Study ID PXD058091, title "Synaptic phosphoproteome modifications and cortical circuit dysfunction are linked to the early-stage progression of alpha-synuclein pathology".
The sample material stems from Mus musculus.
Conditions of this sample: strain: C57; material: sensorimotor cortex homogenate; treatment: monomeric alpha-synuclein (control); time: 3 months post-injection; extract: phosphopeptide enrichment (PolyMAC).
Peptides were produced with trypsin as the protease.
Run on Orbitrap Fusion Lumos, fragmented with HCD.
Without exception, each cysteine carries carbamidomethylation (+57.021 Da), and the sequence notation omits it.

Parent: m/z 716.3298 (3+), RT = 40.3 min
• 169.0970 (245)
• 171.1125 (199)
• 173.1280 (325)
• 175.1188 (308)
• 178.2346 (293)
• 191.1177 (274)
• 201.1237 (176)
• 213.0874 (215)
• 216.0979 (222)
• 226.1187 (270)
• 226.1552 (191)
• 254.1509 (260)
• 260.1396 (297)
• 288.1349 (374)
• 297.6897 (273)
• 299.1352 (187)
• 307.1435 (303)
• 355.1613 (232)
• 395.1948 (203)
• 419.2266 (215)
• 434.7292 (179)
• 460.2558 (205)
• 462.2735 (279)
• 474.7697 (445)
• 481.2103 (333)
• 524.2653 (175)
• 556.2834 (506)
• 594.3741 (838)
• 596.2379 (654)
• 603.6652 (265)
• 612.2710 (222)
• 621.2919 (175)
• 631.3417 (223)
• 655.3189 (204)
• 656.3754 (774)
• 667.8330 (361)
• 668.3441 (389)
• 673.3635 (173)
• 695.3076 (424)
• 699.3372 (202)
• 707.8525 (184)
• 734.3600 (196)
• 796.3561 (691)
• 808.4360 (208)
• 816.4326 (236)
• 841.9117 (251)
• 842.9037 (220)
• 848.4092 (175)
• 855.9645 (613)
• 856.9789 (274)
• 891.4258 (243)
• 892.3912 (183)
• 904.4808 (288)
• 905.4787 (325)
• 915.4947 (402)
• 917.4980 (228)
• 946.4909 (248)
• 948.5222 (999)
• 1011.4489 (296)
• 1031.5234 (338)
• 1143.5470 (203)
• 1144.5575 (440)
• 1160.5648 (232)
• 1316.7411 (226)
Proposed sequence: VAPPPPALT[Phospho]PDSQTVDSSCK (confident, 99%)
PTMs: phosphorylation on T9
Formula: C88H144N23O35PS
Precursor error: +1.0 ppm
Backbone bonds with an ion: 9 of 19
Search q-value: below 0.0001
Organism: Mus musculus
Marked peaks: 307.1435 y_2, 481.2103 y_4, 596.2379 y_5, 695.3076 y_6, 796.3561 y_7, 1011.4489 y_9, 612.2710 y_11^2, 171.1125 b_2, 462.2735 b_5, 842.9037 y_16-98^2, 891.4258 y_17-98^2